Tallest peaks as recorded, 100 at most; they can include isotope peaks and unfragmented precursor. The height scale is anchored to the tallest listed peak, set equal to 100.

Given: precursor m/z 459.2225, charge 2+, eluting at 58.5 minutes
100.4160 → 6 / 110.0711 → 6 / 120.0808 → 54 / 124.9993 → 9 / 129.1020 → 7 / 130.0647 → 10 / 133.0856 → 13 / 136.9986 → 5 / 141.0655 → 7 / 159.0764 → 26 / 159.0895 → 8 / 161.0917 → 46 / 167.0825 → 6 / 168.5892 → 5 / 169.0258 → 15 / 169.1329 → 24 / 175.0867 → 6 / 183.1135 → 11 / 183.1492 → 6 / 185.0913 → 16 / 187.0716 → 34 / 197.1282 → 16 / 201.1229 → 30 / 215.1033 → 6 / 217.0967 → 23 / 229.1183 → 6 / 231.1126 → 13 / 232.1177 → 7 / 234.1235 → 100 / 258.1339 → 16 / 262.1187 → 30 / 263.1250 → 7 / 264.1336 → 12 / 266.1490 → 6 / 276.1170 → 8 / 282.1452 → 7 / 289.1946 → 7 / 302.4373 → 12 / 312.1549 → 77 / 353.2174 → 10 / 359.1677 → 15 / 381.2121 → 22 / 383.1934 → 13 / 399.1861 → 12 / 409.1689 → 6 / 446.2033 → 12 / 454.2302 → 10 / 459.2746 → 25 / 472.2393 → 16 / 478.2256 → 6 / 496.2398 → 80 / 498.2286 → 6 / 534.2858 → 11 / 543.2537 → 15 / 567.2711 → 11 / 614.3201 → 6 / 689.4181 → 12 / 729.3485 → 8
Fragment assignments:
m/z 161.0917: y2 +AA
m/z 276.1170: y3 +D
m/z 472.2393: y5 +PV
m/z 262.1187: b2 +NF
m/z 359.1677: b3 +P
m/z 446.2033: b4 +S
m/z 543.2537: b5 +P
m/z 454.2302: y5-H2O
m/z 234.1235: a2
m/z 264.1336: internal-PSP-H2O
m/z 282.1452: internal-PSP
m/z 312.1549: internal-PVD
m/z 381.2121: internal-PSPV
m/z 383.1934: internal-PVDA
m/z 399.1861: internal-SPVD
m/z 496.2398: internal-PSPVD
m/z 120.0808: immonium F
m/z 263.1250: b2 iso1
Sequence: NFPSPVDAA (prob. 0.99)
Theoretical neutral mass: 916.4290 Da
Precursor mass error: +1.5 ppm
Share of listed intensity explained: 53%
Cleavages seen: 6 of 8
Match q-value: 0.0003
From protein: Hemopexin (HPX, P02790)
Protein positions: 92-100
Observed mass: 916.430 Da
Peptide ends: one end was not made by the enzyme
Order not shown by the fragments: N1-F2

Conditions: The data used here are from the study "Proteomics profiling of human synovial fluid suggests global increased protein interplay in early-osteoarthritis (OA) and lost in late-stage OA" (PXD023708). Sample species: Homo sapiens. Conditions of this sample: material: synovial fluid; clinical group: knee osteoarthritis. Protease for the digest: trypsin. Instrument and fragmentation method: Q Exactive HF-X, HCD.